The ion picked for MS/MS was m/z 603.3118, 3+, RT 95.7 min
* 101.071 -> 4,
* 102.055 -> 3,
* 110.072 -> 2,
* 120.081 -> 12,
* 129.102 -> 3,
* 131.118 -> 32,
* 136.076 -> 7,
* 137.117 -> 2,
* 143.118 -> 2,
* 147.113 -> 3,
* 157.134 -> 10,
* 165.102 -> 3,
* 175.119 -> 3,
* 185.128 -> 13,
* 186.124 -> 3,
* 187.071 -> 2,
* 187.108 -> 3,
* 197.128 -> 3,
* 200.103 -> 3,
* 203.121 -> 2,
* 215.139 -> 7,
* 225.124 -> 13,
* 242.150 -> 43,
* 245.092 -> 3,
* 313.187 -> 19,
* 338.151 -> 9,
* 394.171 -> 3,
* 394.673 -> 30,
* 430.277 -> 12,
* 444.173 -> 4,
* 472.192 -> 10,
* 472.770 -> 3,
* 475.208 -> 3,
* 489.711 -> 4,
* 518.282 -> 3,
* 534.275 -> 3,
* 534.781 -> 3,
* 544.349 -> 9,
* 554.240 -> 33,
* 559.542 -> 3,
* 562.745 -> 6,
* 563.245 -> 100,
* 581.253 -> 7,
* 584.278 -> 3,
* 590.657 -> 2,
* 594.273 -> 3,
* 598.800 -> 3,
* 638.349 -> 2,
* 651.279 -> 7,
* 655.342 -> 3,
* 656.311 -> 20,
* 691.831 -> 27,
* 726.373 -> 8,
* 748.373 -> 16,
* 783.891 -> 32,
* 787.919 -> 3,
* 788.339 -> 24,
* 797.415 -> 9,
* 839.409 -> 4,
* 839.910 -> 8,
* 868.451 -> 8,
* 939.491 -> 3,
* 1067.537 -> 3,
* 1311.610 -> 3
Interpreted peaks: y1 147.113, y4 518.282, y5 655.342, y6 726.373, y7 797.415, y8 868.451, y9 939.491, y10++ 534.275, y11++ 598.800, y12 1311.610, y12++ 656.311, y13++ 691.831, y14++ 748.373, y15++ 783.891, b2 242.150, b3 313.187, y1-H2O 129.102, y16-NH3++ 839.409, b2-NH3 225.124, int(AN(deam)EQ) 444.173, Q immonium 101.071, E immonium 102.055, H immonium 110.072, y10++ iso1 534.781
Peptide call: LQALAN(deam)EQAAAAHELEK
Assignment confidence: near certain, 99%
Runners-up: none
Modified residues: deamidation on N6
Chemical formula: C77H126N22O28
Error: +1.3 ppm
Backbone bonds with an ion: 13 of 16
Taxon: Homo sapiens
Observed mass: 1806.914 Da
Order taken from the database: L1-Q2, E14-E16

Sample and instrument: The biological material was derived from Homo sapiens. Conditions of this sample: material: cells; strain: 143B.TK- and its rho0 derivative (mixed); method: SILAC labelling, Q Exactive; silac mix: rho0 cells versus parental 143B.TK- cells. Digestion of the proteins employed trypsin. Fragmentation type: HCD.